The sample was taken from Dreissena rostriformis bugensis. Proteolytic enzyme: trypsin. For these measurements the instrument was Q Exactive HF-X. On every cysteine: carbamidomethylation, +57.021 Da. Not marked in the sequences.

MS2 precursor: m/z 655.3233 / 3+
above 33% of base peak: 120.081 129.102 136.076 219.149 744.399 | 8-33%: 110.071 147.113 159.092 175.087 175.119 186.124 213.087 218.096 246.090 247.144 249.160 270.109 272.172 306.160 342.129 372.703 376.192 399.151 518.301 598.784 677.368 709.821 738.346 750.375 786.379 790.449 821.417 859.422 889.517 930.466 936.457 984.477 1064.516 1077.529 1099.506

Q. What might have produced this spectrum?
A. FLDLGPDEFADPETNKR
Posterior probability: 0.90

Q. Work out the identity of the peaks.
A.
175.119,y1
518.301,y4
744.399,y6
372.703,y6++
859.422,y7
930.466,y8
1077.529,y9
709.821,y12++
738.346,y13++
376.192,b3
786.379,y14-NH3++
270.109,int GPD
342.129,int PDE
399.151,int GPDE
120.081,F immonium

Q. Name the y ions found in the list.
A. y1, y4, y6, y7, y8, y9, y12 and y13.

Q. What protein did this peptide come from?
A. ethanolamine kinase (DPMN_001316, A0A9D4MKQ4, Dreissena polymorpha), residues 165 to 181.